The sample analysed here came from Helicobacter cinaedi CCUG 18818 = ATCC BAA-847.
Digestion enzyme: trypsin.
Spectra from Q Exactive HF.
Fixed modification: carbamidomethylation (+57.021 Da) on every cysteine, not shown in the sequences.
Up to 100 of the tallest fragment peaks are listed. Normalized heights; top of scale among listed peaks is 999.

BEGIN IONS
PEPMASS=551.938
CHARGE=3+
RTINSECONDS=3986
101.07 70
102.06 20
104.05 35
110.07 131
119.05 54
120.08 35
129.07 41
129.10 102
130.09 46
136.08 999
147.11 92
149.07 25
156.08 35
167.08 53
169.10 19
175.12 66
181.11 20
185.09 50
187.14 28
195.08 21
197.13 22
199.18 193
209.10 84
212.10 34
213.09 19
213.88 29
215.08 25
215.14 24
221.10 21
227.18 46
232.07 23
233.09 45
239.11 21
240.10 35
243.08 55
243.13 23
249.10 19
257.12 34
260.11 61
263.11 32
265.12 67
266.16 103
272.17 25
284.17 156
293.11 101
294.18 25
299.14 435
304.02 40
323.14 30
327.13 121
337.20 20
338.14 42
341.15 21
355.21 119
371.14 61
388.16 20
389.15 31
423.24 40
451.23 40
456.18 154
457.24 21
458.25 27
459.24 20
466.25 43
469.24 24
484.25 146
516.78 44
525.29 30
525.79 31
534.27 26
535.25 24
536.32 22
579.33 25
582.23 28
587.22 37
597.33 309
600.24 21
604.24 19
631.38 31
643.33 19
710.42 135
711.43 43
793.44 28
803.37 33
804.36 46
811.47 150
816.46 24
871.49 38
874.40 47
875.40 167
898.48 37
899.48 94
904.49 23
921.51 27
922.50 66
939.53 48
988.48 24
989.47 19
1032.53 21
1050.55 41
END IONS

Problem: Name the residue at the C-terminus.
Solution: K = lysine.

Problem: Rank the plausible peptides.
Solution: YYEMQQTIIEAHK
P(correct): 0.99
Other contenders: -

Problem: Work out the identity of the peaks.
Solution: 147.11 is y1, 284.17 is y2, 355.21 is y3, 484.25 is y4, 597.33 is y5, 710.42 is y6, 811.47 is y7, 939.53 is y8, 327.13 is b2, 456.18 is b3, 587.22 is b4, 129.10 is y1-18, 130.09 is y1-17, 266.16 is y2-18, 337.20 is y3-18, 466.25 is y4-18, 579.33 is y5-18, 921.51 is y8-18, 922.50 is y8-17, 1050.55 is y9-17, 525.29 is y9-18^2+, 299.14 is a2, 181.11 is internal-AH-28, 187.14 is internal-TI-28, 197.13 is internal-TI-18, 199.18 is internal-II-28, 209.10 is internal-AH, 215.14 is internal-TI, 227.18 is internal-II, 243.13 is internal-IE, 257.12 is internal-QQ, 260.11 is internal-MQ, 265.12 is internal-YE-28, 293.11 is internal-YE, 338.14 is internal-EAH, 371.14 is internal-EMQ-18, 388.16 is internal-MQQ, 389.15 is internal-EMQ, 451.23 is internal-IEAH, 101.07 is imm(Q), 102.06 is imm(E), 104.05 is imm(M), 110.07 is imm(H), 136.08 is imm(Y), 525.79 is y9-18^2+ isotope